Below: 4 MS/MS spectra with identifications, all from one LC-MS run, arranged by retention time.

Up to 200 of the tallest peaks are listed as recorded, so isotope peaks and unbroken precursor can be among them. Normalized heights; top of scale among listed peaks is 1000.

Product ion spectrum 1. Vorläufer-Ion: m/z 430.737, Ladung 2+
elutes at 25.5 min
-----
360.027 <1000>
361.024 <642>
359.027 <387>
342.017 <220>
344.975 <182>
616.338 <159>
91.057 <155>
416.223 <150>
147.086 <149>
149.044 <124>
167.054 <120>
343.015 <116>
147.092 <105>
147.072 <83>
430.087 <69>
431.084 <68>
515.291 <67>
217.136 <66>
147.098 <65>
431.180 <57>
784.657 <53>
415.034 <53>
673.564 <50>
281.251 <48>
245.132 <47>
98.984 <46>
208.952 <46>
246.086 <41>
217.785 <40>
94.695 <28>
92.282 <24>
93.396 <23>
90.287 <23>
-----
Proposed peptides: {"MLTVPGSR": "90%"}
Peak labels: a2 (217.136), b2 (245.132), y4 (416.223), y5 (515.291), y6 (616.338)

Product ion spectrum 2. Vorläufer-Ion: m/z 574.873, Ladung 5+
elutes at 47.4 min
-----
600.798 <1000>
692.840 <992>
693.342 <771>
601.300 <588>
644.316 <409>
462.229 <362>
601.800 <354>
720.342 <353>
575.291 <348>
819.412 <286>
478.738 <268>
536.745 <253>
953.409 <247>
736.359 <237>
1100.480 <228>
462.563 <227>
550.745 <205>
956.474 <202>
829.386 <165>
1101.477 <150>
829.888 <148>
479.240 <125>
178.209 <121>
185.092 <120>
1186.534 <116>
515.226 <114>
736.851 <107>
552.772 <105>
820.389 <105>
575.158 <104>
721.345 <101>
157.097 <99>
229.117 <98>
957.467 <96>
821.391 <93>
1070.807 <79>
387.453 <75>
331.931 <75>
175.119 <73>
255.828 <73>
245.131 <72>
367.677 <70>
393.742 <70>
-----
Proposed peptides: {"AASPHSLC[Carbamidomethyl]EFIDASPSPFHVC[Carbamidomethyl]ATAAAR": "90%"}
Peak labels: SP-CO internal (157.097), y1 (175.119), SP internal (185.092), ID internal (229.117), y13^3 (462.229), y13^3 13C (462.563), y9^2 (478.738), y9^2 13C (479.240), b10^2 (550.745), y11^2 (600.798), y11^2 13C (601.300), y11^2 13C2 (601.800), y12^2 (644.316), y13^2 (692.840), y13^2 13C (693.342), y7 (720.342), y7 13C (721.345), y14^2 (736.359), y8 (819.412), y16-H2O^2 (820.389), y16^2 (829.386), y16^2 13C (829.888), b9 (953.409), y9 (956.474), b10 (1100.480), b10 13C (1101.477)

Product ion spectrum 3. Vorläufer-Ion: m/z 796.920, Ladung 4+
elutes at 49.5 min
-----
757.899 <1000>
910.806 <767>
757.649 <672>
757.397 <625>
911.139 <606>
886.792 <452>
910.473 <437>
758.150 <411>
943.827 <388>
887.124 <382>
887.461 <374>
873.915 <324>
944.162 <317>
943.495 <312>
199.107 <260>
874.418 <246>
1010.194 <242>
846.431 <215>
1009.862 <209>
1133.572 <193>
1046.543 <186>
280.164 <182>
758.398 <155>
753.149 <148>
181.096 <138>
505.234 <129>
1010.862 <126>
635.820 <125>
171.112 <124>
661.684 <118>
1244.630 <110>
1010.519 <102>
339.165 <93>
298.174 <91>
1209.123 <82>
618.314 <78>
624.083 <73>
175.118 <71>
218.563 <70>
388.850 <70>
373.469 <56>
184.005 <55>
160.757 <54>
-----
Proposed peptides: {"SAPTVAGLATNTLKLPEYSHSTVEVLNSER": "90%"}
Peak labels: VA internal (171.112), y1 (175.118), PT-H2O internal (181.096), PT internal (199.107), PTV-H2O internal (280.164), PTV internal (298.174), b4-H2O (339.165), y4 (505.234), y5 (618.314), y11^2 (635.820), y28^4 (757.397), y28^4 13C (757.649), y28^4 13C2 (757.899), y28^4 13C3 (758.150), y7 (846.431), y15^2 (873.915), y15^2 13C (874.418), y24^3 (886.792), y24^3 13C (887.124), y24^3 13C2 (887.461), y25^3 (910.473), y25^3 13C (910.806), y25^3 13C2 (911.139), y26^3 (943.495), y26^3 13C (943.827), y26^3 13C2 (944.162), y9 (1046.543), y10 (1133.572), y21^2 (1209.123), y22^2 (1244.630)

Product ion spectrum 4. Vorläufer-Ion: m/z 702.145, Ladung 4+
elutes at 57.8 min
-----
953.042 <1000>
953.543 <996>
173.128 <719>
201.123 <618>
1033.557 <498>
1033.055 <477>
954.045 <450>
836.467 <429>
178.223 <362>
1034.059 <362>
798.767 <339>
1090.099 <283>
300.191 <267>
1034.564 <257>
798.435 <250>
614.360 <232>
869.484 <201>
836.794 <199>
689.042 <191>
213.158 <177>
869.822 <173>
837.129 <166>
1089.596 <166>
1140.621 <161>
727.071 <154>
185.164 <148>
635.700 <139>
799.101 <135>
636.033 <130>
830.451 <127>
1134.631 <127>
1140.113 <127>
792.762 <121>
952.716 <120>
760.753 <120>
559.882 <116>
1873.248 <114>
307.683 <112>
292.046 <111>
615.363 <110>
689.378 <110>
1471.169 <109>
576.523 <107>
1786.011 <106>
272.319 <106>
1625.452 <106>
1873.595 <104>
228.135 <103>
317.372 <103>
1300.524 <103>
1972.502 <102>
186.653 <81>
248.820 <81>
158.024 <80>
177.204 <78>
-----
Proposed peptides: {"SLVLNTLC[Carbamidomethyl]PHLARPVPFIYPLQTR": "90%"}
Peak labels: a2 (173.128), LV-CO internal (185.164), b2 (201.123), LV internal (213.158), LN internal (228.135), b3 (300.191), y5^2 (307.683), y5 (614.360), y5 13C (615.363), y16^3 (635.700), y16^3 13C (636.033), y17^3 (689.042), y17^3 13C (689.378), y20^3 (798.435), y20^3 13C (798.767), y20^3 13C2 (799.101), b15^2 (836.467), y16^2 (953.042), y16^2 13C (953.543), y16^2 13C2 (954.045), y17^2 (1033.055), y17^2 13C (1033.557), y17^2 13C2 (1034.059), y17^2 13C3 (1034.564), y18^2 (1089.596), y18^2 13C (1090.099), y9 (1134.631), y19^2 (1140.113), y19^2 13C (1140.621)

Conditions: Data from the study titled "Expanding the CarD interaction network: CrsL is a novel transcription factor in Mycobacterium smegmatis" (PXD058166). This sample is of Mycolicibacterium smegmatis origin. Sample details: material: cells; genotype: ApeB-FLAG; treatment: anhydrotetracycline induction; dose: 10 ng/mL anhydrotetracycline; time: exponential phase (6 h); medium: Middlebrook 7H9 with 0.2% glycerol and 0.05% Tween 80; extract: anti-FLAG immunoprecipitation eluate. The digesting enzyme was trypsin. Mass spectrometer Orbitrap Fusion Lumos, fragmentation HCD.